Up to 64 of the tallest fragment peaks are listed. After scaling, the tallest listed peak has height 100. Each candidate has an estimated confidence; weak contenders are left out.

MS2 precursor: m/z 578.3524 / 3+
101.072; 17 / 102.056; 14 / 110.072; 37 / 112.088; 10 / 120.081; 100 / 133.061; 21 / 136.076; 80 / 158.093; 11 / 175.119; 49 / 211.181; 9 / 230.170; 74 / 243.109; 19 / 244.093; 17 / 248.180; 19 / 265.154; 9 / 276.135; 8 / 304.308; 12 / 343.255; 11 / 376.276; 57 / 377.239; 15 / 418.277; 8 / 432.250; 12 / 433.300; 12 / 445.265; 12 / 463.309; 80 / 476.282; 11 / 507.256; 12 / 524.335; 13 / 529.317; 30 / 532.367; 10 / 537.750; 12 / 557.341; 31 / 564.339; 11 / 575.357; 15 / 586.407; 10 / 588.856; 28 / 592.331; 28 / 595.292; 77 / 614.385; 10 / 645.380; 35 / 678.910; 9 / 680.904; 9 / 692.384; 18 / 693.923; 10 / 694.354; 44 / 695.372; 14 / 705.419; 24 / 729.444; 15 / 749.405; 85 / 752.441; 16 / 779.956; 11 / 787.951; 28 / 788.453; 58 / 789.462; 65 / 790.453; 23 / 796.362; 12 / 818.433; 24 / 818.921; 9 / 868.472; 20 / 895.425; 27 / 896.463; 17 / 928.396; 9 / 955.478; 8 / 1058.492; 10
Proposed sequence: (tmt)-FEALK(tmt)EPLATR
Certainty: almost certain
Error: +3.7 ppm
Explained intensity: 24%
Cleavages seen: 7 of 10
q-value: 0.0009
Source protein: Spectrin alpha chain, erythrocytic 1 (Spta1, D4A678)
Protein positions: 773-783
Neutral mass: 1732.035 Da
Residues whose order the peaks leave open: A3-K5, P7-L8
Marked peaks: 120.081 immonium F, 230.170 tag ion, 175.119 y(1), 557.341 y(5), 588.856 b(6)^2, 377.239 b(1), 729.444 b(9)^2, 102.056 immonium E, 524.335 b(5)^2, 158.093 y(1)-NH3, 693.923 b(8)^2, 614.385 y(9)^2, 112.088 immonium R-NH3, 678.910 y(10)^2

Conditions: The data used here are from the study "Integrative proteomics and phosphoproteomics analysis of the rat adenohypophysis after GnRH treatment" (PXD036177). The material is from Rattus norvegicus. Experimental condition: material: adenohypophysis; multiplexed conditions: negative control and GnRH (gonadorelin) treated. The protease here was trypsin. MS/MS on Q Exactive HF, fragmentation by HCD.